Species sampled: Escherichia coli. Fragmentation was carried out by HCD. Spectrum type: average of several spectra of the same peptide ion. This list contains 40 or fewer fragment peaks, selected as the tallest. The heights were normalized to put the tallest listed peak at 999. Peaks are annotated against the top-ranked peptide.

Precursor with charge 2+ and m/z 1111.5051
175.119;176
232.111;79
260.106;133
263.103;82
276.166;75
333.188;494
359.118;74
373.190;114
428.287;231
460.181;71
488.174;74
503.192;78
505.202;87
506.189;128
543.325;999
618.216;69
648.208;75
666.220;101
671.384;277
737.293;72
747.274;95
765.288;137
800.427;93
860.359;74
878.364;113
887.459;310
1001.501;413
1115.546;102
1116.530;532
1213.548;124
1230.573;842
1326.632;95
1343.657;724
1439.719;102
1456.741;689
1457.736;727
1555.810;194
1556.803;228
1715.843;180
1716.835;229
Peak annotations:
- y1, 175.12
- y2, 276.17
- y3, 333.19
- y5, 543.33
- y6, 671.38
- y7, 800.43
- y8, 887.46
- y9, 1001.50
- y10, 1116.53
- y13, 1457.74
- y14, 1556.80
- y15, 1716.84
- b2, 263.10
- b5, 506.19
- b6, 666.22
- b7, 765.29
- b8, 878.36
- y11-18, 1213.55
- y12-18, 1326.63
- y13-18, 1439.72
- b5-18, 488.17
- b6-18, 648.21
- b7-18, 747.27
- b8-18, 860.36
- a7, 737.29
- C(+57.02)V-28 internal, 232.11
- C(+57.02)V internal, 260.11
- DGN(+0.98)A internal, 359.12
- C(+57.02)VL internal, 373.19
Peptide: FDGN(+0.98)AC(+57.02)VLLN(+0.98)N(+0.98)NSEQPIGTR
Conf.: 0.95
Modified residues: deamidation on N4, carbamidomethylation on C6, deamidation on N10 and deamidation on N11
Calculated monoisotopic mass: 2220.9957 Da
Share of listed intensity explained: 66%
Bonds covered: 14 of 19
Taxon: Escherichia coli
Order not shown by the fragments: F1-D2, G3-A5, L9-N10, P16-I17